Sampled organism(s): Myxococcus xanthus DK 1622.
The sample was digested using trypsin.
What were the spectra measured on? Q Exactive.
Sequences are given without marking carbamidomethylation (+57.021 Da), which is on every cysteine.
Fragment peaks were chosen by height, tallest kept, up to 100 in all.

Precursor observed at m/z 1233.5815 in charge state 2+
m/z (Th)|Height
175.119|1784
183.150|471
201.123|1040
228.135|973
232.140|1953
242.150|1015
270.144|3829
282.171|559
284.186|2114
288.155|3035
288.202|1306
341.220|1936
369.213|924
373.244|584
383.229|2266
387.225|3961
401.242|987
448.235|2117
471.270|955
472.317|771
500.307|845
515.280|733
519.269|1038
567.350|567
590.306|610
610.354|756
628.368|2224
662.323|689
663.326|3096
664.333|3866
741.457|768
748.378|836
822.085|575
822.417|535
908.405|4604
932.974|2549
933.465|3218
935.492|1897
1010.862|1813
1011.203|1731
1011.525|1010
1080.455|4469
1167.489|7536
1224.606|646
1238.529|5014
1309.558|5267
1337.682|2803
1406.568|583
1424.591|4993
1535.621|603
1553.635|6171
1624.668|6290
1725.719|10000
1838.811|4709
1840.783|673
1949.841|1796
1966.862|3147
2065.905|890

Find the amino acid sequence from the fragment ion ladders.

The precursor at m/z 1233.5815, charge 2+, has a neutral mass of 2465.148 Da.

Here is the y series, read from the C-terminus and starting from water plus a proton (19.018):
y1 175.119: +156.101 = R
y2 288.202: +113.083 = L/I
y3 448.235: +160.033 = C(+57.02)
y4 519.269: +71.034 = A
y5 590.306: +71.037 = A
y7 748.378: +158.072 = a mass that would fit A + S, or G + T
y8 908.405: +160.027 = C(+57.02)
y10 1080.455: +172.050 = a mass that would fit D + G
y11 1167.489: +87.034 = S
y12 1238.529: +71.040 = A
y13 1309.558: +71.029 = A
y14 1424.591: +115.033 = D
y15 1553.635: +129.044 = E
y16 1624.668: +71.033 = A
y17 1725.719: +101.051 = T
y18 1838.811: +113.092 = L/I
y19 1966.862: +128.051 = Q
Whole peptide (MH+) minus the last y ion: 499.29 = residues left unassigned

Here is the b series, read from the N-terminus and starting from a proton (1.007):
b2 201.123: +200.116 = a mass that would fit L/I + S, or T + V
b3 288.155: +87.032 = S
b4 401.242: +113.087 = L/I
b5 500.307: +99.065 = V
b6 628.368: +128.061 = Q
b7 741.457: +113.089 = L/I

Result: {200.116}SLVQLTAEDAAS{172.050}C{158.072}AACLR, incomplete where a mass is shown. Each L may be isoleucine.

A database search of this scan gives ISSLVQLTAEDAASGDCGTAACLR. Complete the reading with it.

Gap 200.116 -> IS (200.116)
Gap 172.050 -> GD (172.048)
Gap 158.072 -> GT (158.069)
Its calculated mass is 2465.153 Da, and the precursor gives 2465.148.

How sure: 0.99
Fragment annotation:
mz,ion
175.119,y_1
288.202,y_2
448.235,y_3
519.269,y_4
590.306,y_5
748.378,y_7
908.405,y_8
1080.455,y_10
1167.489,y_11
1238.529,y_12
1309.558,y_13
1424.591,y_14
1553.635,y_15
1624.668,y_16
1725.719,y_17
1838.811,y_18
1966.862,y_19
2065.905,y_20
201.123,b_2
288.155,b_3
401.242,b_4
500.307,b_5
628.368,b_6
741.457,b_7
1406.568,y_14-H2O
1535.621,y_15-H2O
1949.841,y_19-NH3
270.144,b_3-H2O
383.229,b_4-H2O
610.354,b_6-H2O
373.244,a_4
472.317,a_5
228.135,VQ internal
242.150,QL internal
341.220,LVQ internal
387.225,SSLV internal